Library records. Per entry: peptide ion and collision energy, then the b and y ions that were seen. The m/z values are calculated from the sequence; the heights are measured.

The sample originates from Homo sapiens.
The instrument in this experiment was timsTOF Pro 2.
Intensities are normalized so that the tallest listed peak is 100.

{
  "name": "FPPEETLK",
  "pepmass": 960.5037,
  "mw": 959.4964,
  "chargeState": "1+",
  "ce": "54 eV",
  "mass_to_charge": [342.181,361.245,471.224,490.287,600.266,619.330,701.314],
  "rel_int": [69,59,42,60,43,36,100],
  "label": ["b3","y3","b4","y4","b5","y5","b6"]
}

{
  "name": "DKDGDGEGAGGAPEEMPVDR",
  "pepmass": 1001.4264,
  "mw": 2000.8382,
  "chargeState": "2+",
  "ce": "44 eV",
  "mass_to_charge": [416.178,486.267,531.205,617.308,717.269,746.350,774.290,845.327,902.349,972.445,1030.407,1157.526,1385.545],
  "rel_int": [57,7,78,68,43,49,52,100,71,65,47,63,49],
  "label": ["b4","y4","b5","y5","b7","y6","b8","b9","b10","y8","b12","y11","b15"]
}

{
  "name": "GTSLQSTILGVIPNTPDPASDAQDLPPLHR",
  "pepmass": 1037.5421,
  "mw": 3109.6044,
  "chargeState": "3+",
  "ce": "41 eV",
  "mass_to_charge": [487.251,488.272,522.315,574.283,619.367,660.339,675.331,708.865,788.415,814.905,847.478,901.499,922.450,958.520,970.977,1027.519,1046.574,1057.589,1105.564,1162.106,1170.673,1218.648,1269.172,1312.688],
  "rel_int": [37,37,52,20,33,26,55,75,23,41,48,27,33,38,49,42,16,33,100,38,7,99,31,9],
  "label": ["b5","y8++","y4","b6","y5","y12++","b7","y13++","b8","y15++","y7","b9","y17++","b10","y18++","y19++","y9","b11","y21++","y22++","b12","y23++","y24++","y25++"]
}

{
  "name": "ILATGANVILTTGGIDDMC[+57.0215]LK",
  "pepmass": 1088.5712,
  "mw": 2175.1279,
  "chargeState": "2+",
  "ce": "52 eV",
  "mass_to_charge": [227.175,298.213,399.260,420.228,456.282,527.319,551.268,641.362,666.295,740.430,781.322,853.514,894.406,951.427,966.598,1008.449,1067.646,1109.497,1210.544,1225.715,1323.628,1395.821,1436.712,1510.848,1535.781,1649.824],
  "rel_int": [32,75,39,32,18,15,32,20,19,100,71,68,23,57,22,51,9,38,67,22,24,11,15,13,23,19],
  "label": ["b2","b3","b4","y3","b5","b6","y4","b7","y5","b8","y6","b9","y7","y8","b10","y9","b11","y10","y11","b13","y12","b15","y13","b16","y14","y15"]
}

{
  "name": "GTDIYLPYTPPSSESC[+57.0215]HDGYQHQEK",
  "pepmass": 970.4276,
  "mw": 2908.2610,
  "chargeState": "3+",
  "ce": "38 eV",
  "mass_to_charge": [387.187,404.214,550.251,571.255,663.335,759.307,760.388,846.339,889.416,943.392,993.916,1024.499,1039.444,1075.448,1120.976,1123.974,1180.516,1262.048],
  "rel_int": [30,77,52,48,100,33,41,46,59,67,13,53,21,80,54,83,59,49],
  "label": ["b4","y3","b5","y9++","b6","y12++","b7","y14++","y7","y16++","y17++","b9","b19++","y18++","b20++","y19++","y20++","y21++"]
}

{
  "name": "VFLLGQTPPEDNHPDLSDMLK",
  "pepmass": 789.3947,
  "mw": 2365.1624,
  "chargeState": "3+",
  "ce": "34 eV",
  "mass_to_charge": [360.228,593.296,804.372,918.460,918.925,947.436,1003.978,1060.520],
  "rel_int": [45,40,23,5,43,100,46,58],
  "label": ["b3","y5","y14++","y8","y16++","y17++","y18++","y19++"]
}

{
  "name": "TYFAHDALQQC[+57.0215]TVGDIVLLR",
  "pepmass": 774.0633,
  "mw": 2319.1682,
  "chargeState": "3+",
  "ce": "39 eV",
  "mass_to_charge": [265.118,288.203,401.287,403.677,412.187,460.219,483.224,500.355,524.248,573.321,588.278,613.440,620.283,637.350,701.380,728.466,735.310,785.488,806.347,854.375,884.556,919.431,919.483,955.002,985.604,1028.536,1047.489,1145.635,1175.548,1273.693],
  "rel_int": [34,14,36,25,10,27,18,19,22,25,33,27,12,29,15,14,14,100,36,19,39,21,26,16,24,9,18,18,30,6],
  "label": ["b2","y2","y3","b7++","b3","b8++","b4","y4","b9++","y10++","b10++","y5","b5","y11++","y12++","y6","b6","y7","b7","b15++","y8","b8","y16++","y17++","y9","y18++","b9","y10","b10","y11"]
}

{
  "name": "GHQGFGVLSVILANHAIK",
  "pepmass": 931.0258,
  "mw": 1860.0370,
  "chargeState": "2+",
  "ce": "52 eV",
  "mass_to_charge": [195.088,323.146,380.168,468.293,527.236,582.336,584.258,653.373,683.326,766.457,796.410,879.541,883.442,978.609,982.510,1065.641,1178.726,1334.815],
  "rel_int": [29,100,24,41,48,17,24,29,17,44,34,23,21,31,25,14,25,11],
  "label": ["b2","b3","b4","y4","b5","y5","b6","y6","b7","y7","b8","y8","b9","y9","b10","y10","y11","y13"]
}

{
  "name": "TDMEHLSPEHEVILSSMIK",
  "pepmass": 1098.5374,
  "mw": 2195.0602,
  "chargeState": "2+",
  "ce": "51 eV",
  "mass_to_charge": [391.237,478.269,565.301,614.224,727.308,814.340],
  "rel_int": [94,65,90,100,81,44],
  "label": ["y3","y4","y5","b5","b6","b7"]
}

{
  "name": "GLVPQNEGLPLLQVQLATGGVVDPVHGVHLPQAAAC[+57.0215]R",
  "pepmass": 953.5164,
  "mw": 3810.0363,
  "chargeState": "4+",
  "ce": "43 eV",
  "mass_to_charge": [270.181,335.150,367.234,387.190,406.187,495.293,512.261,548.261,609.336,658.836,676.320,708.370,738.378,756.896,773.372,795.400,814.410,863.944,886.456,908.484,913.478,941.989,970.500,1005.536,1021.023,1023.515,1056.542,1113.084,1118.620,1177.113,1179.605,1226.648,1231.704,1290.677,1316.664,1347.219,1359.763,1458.832,1519.843,1586.890],
  "rel_int": [21,17,18,24,14,16,19,23,26,27,18,13,51,46,52,32,40,16,36,41,39,37,89,16,62,29,100,38,14,64,21,9,7,18,12,13,13,10,7,8],
  "label": ["b3","y2","b4","y7++","y3","b5","y9++","y5","b6","y12++","y6","y13++","b7","y14++","y7","b8","y15++","y16++","y8","b9","y17++","y18++","y19++","b10","y20++","y9","y21++","y22++","b11","y23++","y11","y24++","b12","y25++","y12","y26++","b13","b14","b30++","b15"]
}

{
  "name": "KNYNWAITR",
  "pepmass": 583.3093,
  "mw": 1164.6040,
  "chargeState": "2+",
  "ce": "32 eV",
  "mass_to_charge": [276.167,389.251,460.288,646.367,706.331,760.410,890.452,923.473,991.500,1037.516],
  "rel_int": [78,83,100,62,63,74,33,60,28,59],
  "label": ["y2","y3","y4","y5","b5","y6","b7","y7","b8","y8"]
}

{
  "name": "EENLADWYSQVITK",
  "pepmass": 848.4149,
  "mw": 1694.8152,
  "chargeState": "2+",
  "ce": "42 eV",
  "mass_to_charge": [361.245,373.135,460.313,486.219,557.257,588.372,672.284,675.404,838.467,858.363,1024.546,1139.573,1210.610,1323.694,1566.780],
  "rel_int": [66,100,32,62,37,39,35,99,56,32,43,45,26,24,26],
  "label": ["y3","b3","y4","b4","b5","y5","b6","y6","y7","b7","y8","y9","y10","y11","y13"]
}

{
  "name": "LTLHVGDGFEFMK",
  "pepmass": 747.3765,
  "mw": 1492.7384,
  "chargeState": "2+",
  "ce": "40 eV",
  "mass_to_charge": [278.153,425.222,465.282,554.264,564.350,621.372,701.333,736.399,758.354,793.420,873.381,930.403,940.489,1029.471,1069.531,1166.530,1216.600,1279.614,1347.640,1380.662],
  "rel_int": [35,32,44,24,35,24,30,22,64,11,27,100,43,16,38,24,31,9,24,14],
  "label": ["y2","y3","b4","y4","b5","b6","y5","b7","y6","b8","y7","y8","b9","y9","b10","y10","b11","y11","b12","y12"]
}